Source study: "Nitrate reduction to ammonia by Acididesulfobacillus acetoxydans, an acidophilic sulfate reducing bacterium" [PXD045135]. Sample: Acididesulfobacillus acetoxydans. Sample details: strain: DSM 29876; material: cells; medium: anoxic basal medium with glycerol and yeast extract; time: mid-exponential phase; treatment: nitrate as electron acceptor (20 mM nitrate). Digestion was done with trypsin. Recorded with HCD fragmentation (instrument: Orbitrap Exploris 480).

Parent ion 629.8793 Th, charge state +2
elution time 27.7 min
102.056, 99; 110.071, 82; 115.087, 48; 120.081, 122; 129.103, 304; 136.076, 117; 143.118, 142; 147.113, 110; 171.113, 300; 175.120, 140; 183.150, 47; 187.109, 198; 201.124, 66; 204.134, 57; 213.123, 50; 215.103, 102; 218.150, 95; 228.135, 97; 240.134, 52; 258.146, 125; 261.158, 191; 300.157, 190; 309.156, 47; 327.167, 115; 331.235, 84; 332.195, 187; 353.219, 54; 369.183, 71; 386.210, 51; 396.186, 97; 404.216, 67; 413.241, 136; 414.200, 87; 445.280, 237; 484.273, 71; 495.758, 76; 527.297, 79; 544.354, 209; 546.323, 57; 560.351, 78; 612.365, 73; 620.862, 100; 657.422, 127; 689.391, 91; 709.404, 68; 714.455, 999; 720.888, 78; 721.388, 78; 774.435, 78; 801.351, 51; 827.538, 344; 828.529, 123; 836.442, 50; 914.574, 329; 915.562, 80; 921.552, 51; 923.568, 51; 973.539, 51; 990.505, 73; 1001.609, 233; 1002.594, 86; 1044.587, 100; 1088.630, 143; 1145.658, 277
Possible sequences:
  LGSSSLGLVLAGGK: firm, 99%
Modified residues: none
Monoisotopic mass: 1257.7293 Da
Explained intensity: 60%
Bond coverage: 13 of 13
Protein: Glycosyl transferase, family 1 (DEACI_0193, A0A8S0XUM2)
Organism: Acididesulfobacillus acetoxydans
Neutral mass: 1257.744 Da
Order not fixed by the main ion series: none
Identified fragments: 147.113 -> y1, 204.134 -> y2, 261.158 -> y3, 332.195 -> y4, 445.280 -> y5, 544.354 -> y6, 657.422 -> y7, 714.455 -> y8, 827.538 -> y9, 914.574 -> y10, 1001.609 -> y11, 1088.630 -> y12, 1145.658 -> y13, 171.113 -> b2, 258.146 -> b3, 129.103 -> y1-H2O, 187.109 -> y2-NH3, 240.134 -> b3-H2O, 327.167 -> b4-H2O, 414.200 -> b5-H2O, 143.118 -> a2, 620.862 -> precursor-H2O^2, 201.124 -> int SL